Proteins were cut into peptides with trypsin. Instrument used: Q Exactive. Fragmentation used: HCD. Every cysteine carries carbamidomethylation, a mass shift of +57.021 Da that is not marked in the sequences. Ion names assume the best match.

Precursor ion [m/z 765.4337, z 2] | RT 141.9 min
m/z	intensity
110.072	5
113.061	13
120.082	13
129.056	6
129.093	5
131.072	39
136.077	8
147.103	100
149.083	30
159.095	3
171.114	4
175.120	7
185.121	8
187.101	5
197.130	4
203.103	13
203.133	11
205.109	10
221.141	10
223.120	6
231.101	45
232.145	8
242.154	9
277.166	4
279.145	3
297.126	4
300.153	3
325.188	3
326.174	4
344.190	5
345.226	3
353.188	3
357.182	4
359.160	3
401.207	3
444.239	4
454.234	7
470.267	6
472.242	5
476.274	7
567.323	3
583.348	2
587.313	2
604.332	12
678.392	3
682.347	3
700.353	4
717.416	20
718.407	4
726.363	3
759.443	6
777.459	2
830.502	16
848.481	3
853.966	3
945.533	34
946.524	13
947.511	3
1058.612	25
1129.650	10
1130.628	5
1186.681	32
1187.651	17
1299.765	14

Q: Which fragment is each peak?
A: 175.120 y1+ +R | 232.145 y2+ +G | 345.226 y3+ +L | 476.274 y4+ +M | 604.332 y5+ +Q | 717.416 y6+ +L | 830.502 y7+ +I | 945.533 y8+ +D | 1058.612 y9+ +L | 1129.650 y10+ +A | 1186.681 y11+ +G | 1299.765 y12+ +L | 231.101 b2+ +TE | 344.190 b3+ +L | 401.207 b4+ +G | 472.242 b5+ +A | 700.353 b7+ +LD | 587.313 y5-NH3+ | 326.174 b3-H2O+ | 454.234 b5-H2O+ | 567.323 b6-H2O+ | 682.347 b7-H2O+ | 203.103 a2+ | 242.154 int LGA | 357.182 int GALD | 470.267 int DILQ

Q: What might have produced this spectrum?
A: TELGALDILQMLGR
How sure: 99%

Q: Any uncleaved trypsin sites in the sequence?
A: The peptide contains none.